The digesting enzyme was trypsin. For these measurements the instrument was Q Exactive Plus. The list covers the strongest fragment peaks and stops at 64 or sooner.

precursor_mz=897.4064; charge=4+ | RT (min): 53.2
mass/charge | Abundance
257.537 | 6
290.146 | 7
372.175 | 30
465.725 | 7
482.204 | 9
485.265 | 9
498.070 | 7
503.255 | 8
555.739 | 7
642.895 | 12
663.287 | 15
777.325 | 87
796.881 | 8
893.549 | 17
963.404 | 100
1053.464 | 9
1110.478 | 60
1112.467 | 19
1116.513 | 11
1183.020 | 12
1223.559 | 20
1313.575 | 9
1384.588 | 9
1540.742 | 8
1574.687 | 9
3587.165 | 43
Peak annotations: 290.146: y2 +DR, 503.255: y4 +NV, 663.287: y5 +C[+57.0215], 777.325: y6 +N, 963.404: y7 +W, 482.204: y7^2, 1110.478: y8 +F, 555.739: y8^2, 1223.559: y9 +L, 372.175: b3 +IEE, 485.265: b4 +L, 1116.513: b9
Suggested sequence: IEELFYSYATHSDKFTDGVC[+57.0215]LFWNC[+57.0215]NVDR (prob. 90%)
Modified residues: carbamidomethylation on C20 and carbamidomethylation on C25
Elemental formula: C161H228N40O50S2
Calculated monoisotopic mass: 3585.5969 Da
Mass error: -0.1 ppm
Backbone bonds with an ion: 10 of 28
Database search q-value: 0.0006
Residues whose order the peaks leave open: I1-E3, F5-A9, T10-C20, N26-V27, D28-R29